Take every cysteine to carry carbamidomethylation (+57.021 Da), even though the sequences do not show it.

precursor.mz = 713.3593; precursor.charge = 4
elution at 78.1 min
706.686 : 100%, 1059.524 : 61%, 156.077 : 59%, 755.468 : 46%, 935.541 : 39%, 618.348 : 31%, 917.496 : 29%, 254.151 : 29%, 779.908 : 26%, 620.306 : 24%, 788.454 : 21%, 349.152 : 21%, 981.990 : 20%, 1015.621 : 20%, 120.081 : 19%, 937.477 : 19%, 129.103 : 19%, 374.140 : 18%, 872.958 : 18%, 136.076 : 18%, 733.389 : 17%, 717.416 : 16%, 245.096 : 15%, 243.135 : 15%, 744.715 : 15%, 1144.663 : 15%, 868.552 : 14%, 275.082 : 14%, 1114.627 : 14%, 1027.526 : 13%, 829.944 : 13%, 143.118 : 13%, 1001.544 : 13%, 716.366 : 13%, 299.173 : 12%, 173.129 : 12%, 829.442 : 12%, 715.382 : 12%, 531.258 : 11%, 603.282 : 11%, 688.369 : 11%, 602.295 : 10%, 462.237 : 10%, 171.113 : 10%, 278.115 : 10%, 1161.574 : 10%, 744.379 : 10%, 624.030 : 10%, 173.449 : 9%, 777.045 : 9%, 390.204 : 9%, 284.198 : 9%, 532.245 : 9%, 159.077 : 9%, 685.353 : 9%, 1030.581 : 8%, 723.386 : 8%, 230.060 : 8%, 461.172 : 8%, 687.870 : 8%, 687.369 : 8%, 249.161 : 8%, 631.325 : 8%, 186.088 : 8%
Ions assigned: 156.08 -> y1, 631.33 -> y5, 1161.57 -> y10, 687.37 -> y12++, 779.91 -> y14++, 829.44 -> y15++, 872.96 -> y16++, 937.48 -> y17++, 1059.52 -> y19++, 706.69 -> y19+++, 744.38 -> y20+++, 159.08 -> b2, 620.31 -> b6, 733.39 -> b7, 1027.53 -> y19-CH4SO++, 254.15 -> b3-H2O, 531.26 -> b5-H2O, 532.25 -> b5-NH3, 602.30 -> b6-H2O, 603.28 -> b6-NH3, 715.38 -> b7-H2O, 716.37 -> b7-NH3, 143.12 -> int(VA-CO), 171.11 -> int(VA), 186.09 -> int(NA), 245.10 -> int(PM[Oxidation]), 278.12 -> int(YN), 284.20 -> int(ALV), 299.17 -> int(NAL), 349.15 -> int(YNA), 374.14 -> int(PM[Oxidation]E), 461.17 -> int(PM[Oxidation]ES), 462.24 -> int(LYNA), 120.08 -> Imm-F, 136.08 -> Imm-Y, 687.87 -> y12++ M+1, 688.37 -> y12++ M+2, 744.72 -> y20+++ M+1, 829.94 -> y15++ M+1
Possible peptides:
* ASLYNALPM[Oxidation]ESVNALVAAMKEFEAKH - 0.90
Modifications: oxidation on M9 | Precursor mass error: -0.4 ppm | Bonds covered: 11 of 25 | Observed mass: 2849.408 Da | Order not fixed by the main ion series: A1-S2, L3-A6, P8-M9, N13-A14, L15-V16, A17-E21, F22-K25

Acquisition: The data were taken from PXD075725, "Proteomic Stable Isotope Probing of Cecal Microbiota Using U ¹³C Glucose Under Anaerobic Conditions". Conditions of this sample: organism: mouse cecal microbiota; treatment: 100% U-13C glucose labelling; medium: deoxygenated M9 medium with 0.3 g/L sodium thioglycolate; setting: anaerobic incubation. Proteins were digested with trypsin. Recorded with HCD fragmentation (instrument: Orbitrap Fusion Lumos).